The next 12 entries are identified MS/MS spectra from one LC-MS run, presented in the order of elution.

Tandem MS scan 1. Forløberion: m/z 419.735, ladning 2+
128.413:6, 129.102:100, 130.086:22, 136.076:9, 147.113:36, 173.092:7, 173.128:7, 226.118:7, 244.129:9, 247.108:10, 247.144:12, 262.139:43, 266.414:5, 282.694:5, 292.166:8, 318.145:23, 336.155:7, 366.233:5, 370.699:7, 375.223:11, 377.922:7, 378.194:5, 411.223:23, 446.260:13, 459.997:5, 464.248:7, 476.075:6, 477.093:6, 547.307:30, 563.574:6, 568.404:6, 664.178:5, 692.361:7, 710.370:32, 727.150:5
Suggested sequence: KYTAIDK [very high]
Assigned peaks:
ion	m/z
y1-H2O+	129.10
y1-NH3+	130.09
immonium Y	136.08
y1+	147.11
internal TA	173.09
y2-H2O+	244.13
y2+	262.14
b2+	292.17
internal YTA-H2O	318.15
internal YTA	336.16
y3+	375.22
p-NH3++	411.22
y4+	446.26
b4+	464.25
y5+	547.31
b6+	692.36
y6+	710.37

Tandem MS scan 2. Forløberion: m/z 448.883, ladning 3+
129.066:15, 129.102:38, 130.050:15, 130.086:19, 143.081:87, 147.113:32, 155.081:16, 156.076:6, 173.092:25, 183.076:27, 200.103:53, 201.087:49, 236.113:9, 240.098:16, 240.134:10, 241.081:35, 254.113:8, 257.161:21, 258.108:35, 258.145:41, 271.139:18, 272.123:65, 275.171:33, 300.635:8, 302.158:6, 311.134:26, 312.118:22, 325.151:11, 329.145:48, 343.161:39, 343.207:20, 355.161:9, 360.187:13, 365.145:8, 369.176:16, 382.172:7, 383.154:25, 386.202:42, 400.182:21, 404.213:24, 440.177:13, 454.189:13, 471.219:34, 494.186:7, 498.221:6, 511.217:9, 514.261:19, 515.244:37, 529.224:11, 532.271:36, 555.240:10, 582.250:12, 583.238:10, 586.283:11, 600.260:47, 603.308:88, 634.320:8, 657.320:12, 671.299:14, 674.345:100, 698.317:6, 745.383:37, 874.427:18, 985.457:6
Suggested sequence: AAEAQEAAAQEQK [very high]
Assigned peaks:
ion	m/z
y1-H2O+	129.10
y1-NH3+	130.09
b2+	143.08
y1+	147.11
internal AE-CO	173.09
internal AE-H2O	183.08
internal AQ	200.10
internal AE	201.09
internal QE-H2O	240.10
b3-H2O+	254.11
y2-H2O+	257.16
internal QE	258.11
y2-NH3+	258.15
internal AAQ	271.14
b3+	272.12
y2+	275.17
y5++	302.16
internal EAQ-H2O	311.13
b4-H2O+	325.15
internal EAQ	329.15
b4+	343.16
y3-H2O+	386.20
internal AEAQ	400.18
y3+	404.21
b5-NH3+	454.19
b5+	471.22
y4-H2O+	514.26
y4-NH3+	515.24
y4+	532.27
b6-H2O+	582.25
b6-NH3+	583.24
y5-NH3+	586.28
b6+	600.26
y5+	603.31
y6-NH3+	657.32
b7+	671.30
y6+	674.35
y7+	745.38
y8+	874.43
y9-NH3+	985.46

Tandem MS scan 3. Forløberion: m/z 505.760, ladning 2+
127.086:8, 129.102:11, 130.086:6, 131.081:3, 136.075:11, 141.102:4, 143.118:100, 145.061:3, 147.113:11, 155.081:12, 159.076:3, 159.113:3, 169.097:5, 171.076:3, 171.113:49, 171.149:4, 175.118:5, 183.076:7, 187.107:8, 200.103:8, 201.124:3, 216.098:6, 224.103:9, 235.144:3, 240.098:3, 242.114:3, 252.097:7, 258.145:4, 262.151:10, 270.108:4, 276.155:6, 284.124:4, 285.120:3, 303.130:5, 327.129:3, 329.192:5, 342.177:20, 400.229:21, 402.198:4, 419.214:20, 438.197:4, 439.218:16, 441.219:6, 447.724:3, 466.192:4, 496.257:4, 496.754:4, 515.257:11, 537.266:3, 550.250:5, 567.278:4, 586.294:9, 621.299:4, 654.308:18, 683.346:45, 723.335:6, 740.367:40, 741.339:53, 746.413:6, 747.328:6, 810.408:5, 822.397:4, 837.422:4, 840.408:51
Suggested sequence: AVVSSQYEK [very high]
Assigned peaks:
ion	m/z
y1-H2O+	129.10
y1-NH3+	130.09
immonium Y	136.08
a2+	143.12
y1+	147.11
internal VS-CO	159.11
internal VS-H2O	169.10
b2+	171.11
internal VS	187.11
internal SQ	216.10
y2-H2O+	258.15
y2+	276.16
internal SSQ-H2O	285.12
internal SSQ	303.13
internal VSSQ	402.20
y3+	439.22
internal SSQY	466.19
p-H2O++	496.75
y4-NH3+	550.25
y4+	567.28
y5+	654.31
y6-H2O+	723.34
y6+	741.34
y7-H2O+	822.40
y7+	840.41

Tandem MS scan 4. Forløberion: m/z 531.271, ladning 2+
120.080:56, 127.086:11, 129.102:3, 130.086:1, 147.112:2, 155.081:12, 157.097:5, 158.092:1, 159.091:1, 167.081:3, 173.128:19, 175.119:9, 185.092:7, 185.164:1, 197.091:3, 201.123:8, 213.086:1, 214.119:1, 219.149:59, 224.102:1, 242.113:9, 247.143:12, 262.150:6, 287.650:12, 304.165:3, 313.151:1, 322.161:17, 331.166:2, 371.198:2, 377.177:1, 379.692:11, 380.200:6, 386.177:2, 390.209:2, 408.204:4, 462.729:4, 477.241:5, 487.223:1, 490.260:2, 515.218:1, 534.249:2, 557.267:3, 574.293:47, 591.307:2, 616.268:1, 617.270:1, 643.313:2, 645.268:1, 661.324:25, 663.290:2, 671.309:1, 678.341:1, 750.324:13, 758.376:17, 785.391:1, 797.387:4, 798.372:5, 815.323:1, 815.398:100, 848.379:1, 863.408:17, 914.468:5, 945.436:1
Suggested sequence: FVGPSPSQSR [very high]
Assigned peaks:
ion	m/z
immonium F	120.08
internal GP-CO	127.09
internal VG-CO	129.10
internal GP	155.08
internal VG	157.10
y1-NH3+	158.09
internal PS-H2O	167.08
y1+	175.12
internal PS	185.09
a2+	219.15
internal GPS-H2O	224.10
internal GPS	242.11
b2+	247.14
y2+	262.15
y5++	287.65
b3+	304.17
internal PSQ	313.15
y6-H2O++	322.16
y6++	331.17
y7++	379.69
y3+	390.21
y8++	408.20
y4+	477.24
y5-NH3+	557.27
y5+	574.29
y6-H2O+	643.31
y6+	661.32
y7+	758.38
y8-H2O+	797.39
y8-NH3+	798.37
y8+	815.40
y9+	914.47
Further peaks fit a co-eluting peptide: TVISEETER, 2+, precursor 532.27. Ions: b2+ 201.12, y4+ 534.25, y5+ 663.29, y6+ 750.32, y7+ 863.41

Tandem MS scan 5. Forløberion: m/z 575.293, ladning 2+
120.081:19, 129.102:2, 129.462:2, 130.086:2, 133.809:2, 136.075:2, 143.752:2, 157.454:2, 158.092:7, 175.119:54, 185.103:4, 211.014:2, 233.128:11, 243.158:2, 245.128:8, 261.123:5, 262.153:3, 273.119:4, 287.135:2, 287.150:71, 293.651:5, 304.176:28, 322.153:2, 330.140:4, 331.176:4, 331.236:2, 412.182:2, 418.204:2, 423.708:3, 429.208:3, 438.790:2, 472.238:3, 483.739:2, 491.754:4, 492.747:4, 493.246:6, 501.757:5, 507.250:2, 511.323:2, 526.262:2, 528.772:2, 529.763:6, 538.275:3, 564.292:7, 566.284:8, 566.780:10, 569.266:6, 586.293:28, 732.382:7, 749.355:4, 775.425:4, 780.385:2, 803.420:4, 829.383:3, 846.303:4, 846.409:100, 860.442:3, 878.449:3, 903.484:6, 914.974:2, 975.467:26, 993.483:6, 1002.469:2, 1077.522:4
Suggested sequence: FRPYPAAGDR [very high]
Assigned peaks:
ion	m/z
immonium F	120.08
immonium Y	136.08
y1-NH3+	158.09
y1+	175.12
internal PY-CO	233.13
internal PY	261.12
y2-NH3+	273.12
b2-NH3+	287.15
y6++	293.65
b2+	304.18
y3-NH3+	330.14
b5++	331.18
internal PAAGD	412.18
y4+	418.20
y8++	423.71
y9-NH3++	493.25
y9++	501.76
b4+	564.29
p-H2O++	566.28
p-NH3++	566.78
y6-NH3+	569.27
y6+	586.29
b6+	732.38
y7+	749.36
a7+	775.43
b7+	803.42
y8-NH3+	829.38
y8+	846.41
b8+	860.44
b9+	975.47

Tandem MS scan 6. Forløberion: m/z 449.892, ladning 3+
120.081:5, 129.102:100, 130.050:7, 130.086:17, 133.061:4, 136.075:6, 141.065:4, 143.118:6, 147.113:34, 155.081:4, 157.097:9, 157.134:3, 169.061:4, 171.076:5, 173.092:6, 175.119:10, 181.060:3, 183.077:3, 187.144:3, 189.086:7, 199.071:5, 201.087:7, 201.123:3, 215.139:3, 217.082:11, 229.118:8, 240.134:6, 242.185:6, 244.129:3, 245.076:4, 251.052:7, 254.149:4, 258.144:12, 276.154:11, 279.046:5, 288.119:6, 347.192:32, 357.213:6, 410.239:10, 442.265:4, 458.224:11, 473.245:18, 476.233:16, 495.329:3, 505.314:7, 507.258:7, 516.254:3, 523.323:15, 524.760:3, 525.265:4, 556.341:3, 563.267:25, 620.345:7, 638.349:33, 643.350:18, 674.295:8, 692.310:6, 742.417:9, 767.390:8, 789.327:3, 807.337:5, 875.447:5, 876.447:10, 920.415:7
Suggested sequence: EGLKLDESEAEK [very high]
Assigned peaks:
ion	m/z
y1-H2O+	129.10
y1-NH3+	130.09
y1+	147.11
b2-H2O+	169.06
internal EA-CO	173.09
internal EA-H2O	183.08
internal ES-CO	189.09
internal ES-H2O	199.07
internal EA	201.09
internal LD-CO	201.12
internal ES	217.08
internal LD	229.12
internal LK	242.19
internal DE	245.08
y2-H2O+	258.14
y2+	276.15
internal SEA	288.12
y3+	347.19
internal KLD	357.21
b4-H2O+	410.24
y4-H2O+	458.22
y4+	476.23
b5-H2O+	523.32
y9++	524.76
y5+	563.27
b6-H2O+	638.35
y6-H2O+	674.30
y6+	692.31
b7-H2O+	767.39
y7-H2O+	789.33
y7+	807.34
y8+	920.42

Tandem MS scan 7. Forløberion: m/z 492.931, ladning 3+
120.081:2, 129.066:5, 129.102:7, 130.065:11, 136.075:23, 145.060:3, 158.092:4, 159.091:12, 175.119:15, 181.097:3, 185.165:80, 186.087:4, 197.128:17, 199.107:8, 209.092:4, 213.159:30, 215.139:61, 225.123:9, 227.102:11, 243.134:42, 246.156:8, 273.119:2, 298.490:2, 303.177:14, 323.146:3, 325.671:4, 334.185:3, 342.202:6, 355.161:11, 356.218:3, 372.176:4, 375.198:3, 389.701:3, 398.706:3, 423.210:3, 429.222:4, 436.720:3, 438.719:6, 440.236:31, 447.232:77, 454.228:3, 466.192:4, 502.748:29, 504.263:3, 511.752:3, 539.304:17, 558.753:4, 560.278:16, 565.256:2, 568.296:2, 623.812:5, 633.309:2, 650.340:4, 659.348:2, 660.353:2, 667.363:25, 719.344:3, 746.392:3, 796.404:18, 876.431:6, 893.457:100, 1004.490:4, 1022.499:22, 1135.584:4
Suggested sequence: VLEIEPEQVHQR [very high]
Assigned peaks:
ion	m/z
y1-NH3+	158.09
y1+	175.12
a2+	185.17
internal EP-CO	199.11
internal EP-H2O	209.09
b2+	213.16
internal LE-CO	215.14
internal LE-H2O	225.12
internal EP	227.10
internal LE	243.13
y2+	303.18
y5-NH3++	325.67
y5++	334.19
b3+	342.20
internal PEQ	355.16
internal LEI	356.22
internal EIE	372.18
y6-H2O++	389.70
y6++	398.71
y3-NH3+	423.21
y7-NH3++	438.72
y3+	440.24
y7++	447.23
internal PEQV	454.23
y8-H2O++	502.75
y8++	511.75
y4+	539.30
y9++	568.30
y10-H2O++	623.81
y5-NH3+	650.34
y5+	667.36
internal PEQVHQ	719.34
y6+	796.40
y7-NH3+	876.43
y7+	893.46
y8-H2O+	1004.49
y8+	1022.50
y9+	1135.58
Further peaks fit a co-eluting peptide: NAHSATTWSGQYVGGAEAR, 4+, precursor 491.48. Ions: b2+ 186.09, y2+ 246.16, b3+ 323.15, y3+ 375.20, y6+ 560.28, y7+ 659.35

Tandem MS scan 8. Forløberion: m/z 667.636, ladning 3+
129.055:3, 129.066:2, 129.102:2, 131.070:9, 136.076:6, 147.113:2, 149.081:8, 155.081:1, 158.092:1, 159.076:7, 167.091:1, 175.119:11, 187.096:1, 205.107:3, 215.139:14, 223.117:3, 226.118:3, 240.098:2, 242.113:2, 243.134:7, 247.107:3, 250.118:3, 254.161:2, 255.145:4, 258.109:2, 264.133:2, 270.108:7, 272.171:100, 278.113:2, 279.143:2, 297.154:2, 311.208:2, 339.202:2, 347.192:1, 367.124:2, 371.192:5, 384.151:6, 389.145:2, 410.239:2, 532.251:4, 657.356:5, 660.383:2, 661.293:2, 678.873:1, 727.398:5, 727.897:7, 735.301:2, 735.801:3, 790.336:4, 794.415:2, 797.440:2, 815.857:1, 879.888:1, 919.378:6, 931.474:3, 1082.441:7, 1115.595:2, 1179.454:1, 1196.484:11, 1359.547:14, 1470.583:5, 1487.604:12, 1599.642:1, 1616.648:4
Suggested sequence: LEQYNYEEEYRPDPR [high]
Assigned peaks:
ion	m/z
immonium Y	136.08
y1-NH3+	158.09
y1+	175.12
a2+	215.14
internal EQ-H2O	240.10
b2+	243.13
internal YN-CO	250.12
y2-H2O+	254.16
y2-NH3+	255.15
internal EQ	258.11
y2+	272.17
internal YN	278.11
b3+	371.19
internal YRPD	532.25
y12++	815.86
y13++	879.89

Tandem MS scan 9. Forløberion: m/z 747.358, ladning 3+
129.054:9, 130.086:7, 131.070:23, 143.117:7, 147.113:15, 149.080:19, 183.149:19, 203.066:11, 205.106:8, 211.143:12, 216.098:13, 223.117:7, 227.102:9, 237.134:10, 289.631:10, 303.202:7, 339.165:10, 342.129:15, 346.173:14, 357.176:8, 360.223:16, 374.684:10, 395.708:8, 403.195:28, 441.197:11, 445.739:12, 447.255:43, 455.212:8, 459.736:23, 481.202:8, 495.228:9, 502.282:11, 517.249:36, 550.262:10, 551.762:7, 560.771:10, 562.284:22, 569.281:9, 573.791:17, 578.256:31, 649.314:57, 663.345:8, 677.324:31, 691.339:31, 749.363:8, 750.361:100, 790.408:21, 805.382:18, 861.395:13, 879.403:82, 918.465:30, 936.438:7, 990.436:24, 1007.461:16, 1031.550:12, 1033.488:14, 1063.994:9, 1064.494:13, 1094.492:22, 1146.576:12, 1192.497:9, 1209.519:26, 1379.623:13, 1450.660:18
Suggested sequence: LPEDVHVAGIDSQETSDSGGVK [very high]
Assigned peaks:
ion	m/z
y1-NH3+	130.09
y1+	147.11
a2+	183.15
internal DS	203.07
b2+	211.14
internal SQ	216.10
internal PE	227.10
internal VH	237.13
y3+	303.20
internal PED	342.13
b6++	346.17
internal AGID	357.18
y4+	360.22
b7++	395.71
internal PEDV	441.20
y5+	447.26
b4+	455.21
b9++	459.74
internal EDVH	481.20
y10-H2O++	495.23
y6+	562.28
b11++	573.79
internal PEDVH	578.26
y7+	649.31
a6+	663.35
internal PEDVHV	677.32
b6+	691.34
y8+	750.36
b7+	790.41
y9-H2O+	861.40
y9+	879.40
b9+	918.47
y10-NH3+	990.44
y10+	1007.46
b10+	1031.55
y21++	1063.99
y21++ isotope	1064.49
y11+	1094.49
b11+	1146.58
y12-NH3+	1192.50
y12+	1209.52
y14+	1379.62
y15+	1450.66

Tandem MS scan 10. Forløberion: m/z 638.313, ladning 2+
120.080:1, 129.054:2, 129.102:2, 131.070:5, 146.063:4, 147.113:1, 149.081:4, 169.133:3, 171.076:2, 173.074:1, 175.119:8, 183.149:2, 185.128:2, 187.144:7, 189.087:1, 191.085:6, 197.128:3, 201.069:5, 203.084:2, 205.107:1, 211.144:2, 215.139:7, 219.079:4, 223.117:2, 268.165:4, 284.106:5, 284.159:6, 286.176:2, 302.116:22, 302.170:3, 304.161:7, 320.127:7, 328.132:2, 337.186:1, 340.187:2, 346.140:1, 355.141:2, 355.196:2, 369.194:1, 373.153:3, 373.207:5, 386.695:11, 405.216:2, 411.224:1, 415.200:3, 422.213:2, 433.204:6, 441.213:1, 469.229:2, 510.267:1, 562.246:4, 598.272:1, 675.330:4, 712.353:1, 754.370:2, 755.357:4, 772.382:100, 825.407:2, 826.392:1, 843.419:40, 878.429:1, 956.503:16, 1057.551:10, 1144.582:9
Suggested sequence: MSTLAPLEEER [very high]
Assigned peaks:
ion	m/z
internal ST-H2O	171.08
y1+	175.12
internal PL-CO	183.15
internal LA	185.13
internal TL-CO	187.14
internal ST	189.09
a2+	191.09
internal TL-H2O	197.13
b2-H2O+	201.07
internal PL	211.14
internal TL	215.14
b2+	219.08
internal TLA-H2O	268.17
internal STL-H2O	284.16
internal TLA	286.18
b3-H2O+	302.12
internal STL	302.17
y2+	304.16
b3+	320.13
internal PLE	340.19
internal STLA	373.21
y6++	386.70
internal APLE	411.22
b4-H2O+	415.20
y7++	422.21
internal PLEE	469.23
y4+	562.25
internal PLEEE	598.27
y5+	675.33
y6-H2O+	754.37
y6-NH3+	755.36
y6+	772.38
y7-NH3+	826.39
b8+	843.42
y8+	956.50
y9+	1057.55
y10+	1144.58

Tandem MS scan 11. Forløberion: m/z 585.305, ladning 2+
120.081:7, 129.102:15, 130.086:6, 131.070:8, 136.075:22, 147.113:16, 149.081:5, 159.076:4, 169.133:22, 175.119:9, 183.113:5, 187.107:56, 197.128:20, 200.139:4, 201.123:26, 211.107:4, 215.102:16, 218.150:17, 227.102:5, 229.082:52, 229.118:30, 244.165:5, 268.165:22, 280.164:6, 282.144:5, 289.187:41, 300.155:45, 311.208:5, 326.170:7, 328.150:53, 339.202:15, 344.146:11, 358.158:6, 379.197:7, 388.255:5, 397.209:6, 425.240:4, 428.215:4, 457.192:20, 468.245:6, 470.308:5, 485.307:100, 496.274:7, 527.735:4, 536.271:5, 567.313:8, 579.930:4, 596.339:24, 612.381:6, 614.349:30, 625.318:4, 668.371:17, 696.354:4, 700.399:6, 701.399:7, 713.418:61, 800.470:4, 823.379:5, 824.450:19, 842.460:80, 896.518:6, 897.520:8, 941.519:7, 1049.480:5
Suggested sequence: [+42.0106]-ADVEVEPVAAK [very high]
Assigned peaks:
ion	m/z
y1-H2O+	129.10
y1-NH3+	130.09
y1+	147.11
internal PV-CO	169.13
internal DV-CO	187.11
internal PV	197.13
y2-H2O+	200.14
y2-NH3+	201.12
internal VE-H2O	211.11
internal DV	215.10
y2+	218.15
internal EP	227.10
b2+	229.08
internal VE	229.12
internal PVA	268.17
y3+	289.19
a3+	300.16
internal VEP	326.17
b3+	328.15
internal PVAA	339.20
internal DVE	344.15
internal EVE	358.16
y4+	388.26
internal EPVA	397.21
internal VEPV	425.24
b4+	457.19
y5+	485.31
y6-H2O+	596.34
y6+	614.35
y7+	713.42
y8-H2O+	824.45
y8+	842.46
y9+	941.52
Further peaks fit a co-eluting peptide: TPSAALENAPVETPVVR, 3+, precursor 584.31. Ions: y1+ 175.12, b5+ 428.22, y4+ 470.31, y6+ 700.40, y8+ 896.52

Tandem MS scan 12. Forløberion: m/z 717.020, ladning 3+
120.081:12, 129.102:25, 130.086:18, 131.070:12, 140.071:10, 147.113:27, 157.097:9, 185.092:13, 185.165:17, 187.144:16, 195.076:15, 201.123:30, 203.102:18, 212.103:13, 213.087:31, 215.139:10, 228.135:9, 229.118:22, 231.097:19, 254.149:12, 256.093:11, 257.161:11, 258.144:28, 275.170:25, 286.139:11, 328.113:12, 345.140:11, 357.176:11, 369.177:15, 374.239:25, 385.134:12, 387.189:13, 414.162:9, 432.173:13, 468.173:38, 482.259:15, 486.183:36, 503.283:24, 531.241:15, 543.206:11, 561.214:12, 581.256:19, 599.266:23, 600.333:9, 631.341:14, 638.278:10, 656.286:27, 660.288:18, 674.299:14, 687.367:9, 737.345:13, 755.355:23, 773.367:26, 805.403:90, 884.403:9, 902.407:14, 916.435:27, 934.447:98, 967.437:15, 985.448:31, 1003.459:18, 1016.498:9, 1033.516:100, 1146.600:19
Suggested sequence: ETDGTLGVETIVESSQEVQK [very high]
Assigned peaks:
ion	m/z
y1-H2O+	129.10
y1-NH3+	130.09
y1+	147.11
internal GV	157.10
internal TL-CO	187.14
internal VE-CO	201.12
a2+	203.10
b2-H2O+	213.09
internal TL	215.14
internal VQ	228.14
internal VE	229.12
b2+	231.10
y2-H2O+	257.16
y2-NH3+	258.14
y2+	275.17
internal GVE	286.14
b3-H2O+	328.11
internal SQE	345.14
internal QEV	357.18
y3+	374.24
b4-H2O+	385.13
internal DGTL	387.19
internal ESSQ	432.17
b5-H2O+	486.18
y4+	503.28
b6-H2O+	599.27
y5+	631.34
b7-H2O+	656.29
b7+	674.30
b8-H2O+	755.36
b8+	773.37
y7+	805.40
b9-H2O+	884.40
b9+	902.41
y8-H2O+	916.44
y8+	934.45
b10-H2O+	985.45
b10+	1003.46
y9-NH3+	1016.50
y9+	1033.52
y10+	1146.60

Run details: The sample was sourced from Marchantia polymorpha. Protein digestion was performed with trypsin. Instrument: Orbitrap Exploris 480, HCD.